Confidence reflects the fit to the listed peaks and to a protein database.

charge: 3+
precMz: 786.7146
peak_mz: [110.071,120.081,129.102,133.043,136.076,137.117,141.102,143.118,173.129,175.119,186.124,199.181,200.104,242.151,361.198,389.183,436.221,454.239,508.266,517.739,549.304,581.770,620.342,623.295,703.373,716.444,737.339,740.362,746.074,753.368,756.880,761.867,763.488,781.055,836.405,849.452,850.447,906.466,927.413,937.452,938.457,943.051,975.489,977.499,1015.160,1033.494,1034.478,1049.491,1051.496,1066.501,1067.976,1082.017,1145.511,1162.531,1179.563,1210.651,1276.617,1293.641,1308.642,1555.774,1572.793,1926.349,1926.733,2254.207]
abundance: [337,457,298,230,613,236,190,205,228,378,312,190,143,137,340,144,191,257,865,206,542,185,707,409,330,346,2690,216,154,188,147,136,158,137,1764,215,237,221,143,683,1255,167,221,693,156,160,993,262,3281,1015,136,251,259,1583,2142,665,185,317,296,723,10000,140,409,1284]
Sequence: [Carbamidomethyl]-KSYIATQGC[Carbamidomethyl]LQNTVNDFWR
Conf.: 65%
Next best: K[Carbamidomethyl]SYIATQGC[Carbamidomethyl]LQNTVNDFWR 20%
Same sequence; the site is what is uncertain.
Source protein: Tyrosine-protein phosphatase non-receptor type 11 (PTPN11, Q06124); Location: 325-343; Protein's organism: Homo sapiens; Precursor neutral mass: 2357.122 Da
Fragment assignments for the leading candidate: 175.12 = y1, 361.20 = y2, 508.27 = y3, 623.30 = y4, 737.34 = y5, 836.41 = y6, 937.45 = y7, 1051.50 = y8, 186.12 = b1, 436.22 = b3, 549.30 = b4, 620.34 = b5, 849.45 = b7, 906.47 = b8, 1066.50 = b9, 761.87 = b13^2+, 1033.49 = y8-H2O, 1034.48 = y8-NH3, 517.74 = y8-NH3^2+, 1162.53 = y9-NH3, 581.77 = y9-NH3^2+, 703.37 = b6-H2O, 1179.56 = precursor^2+, 242.15 = int. LQ, 120.08 = Imm-F, 133.04 = Imm-C(cam), 136.08 = Imm-Y

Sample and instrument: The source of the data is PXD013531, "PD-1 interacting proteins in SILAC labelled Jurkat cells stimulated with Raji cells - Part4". The sample was prepared from Homo sapiens. The sample: strain: Jurkat T cells with heavy-labelled Raji B cells; material: PD-1-OST affinity-purified complexes from cell lysate; extract: Strep-Tactin affinity purification. Protease used: trypsin. Acquired on Orbitrap Fusion Lumos. Fragment peaks have been charge-reduced to 1+ wherever their charge could be determined.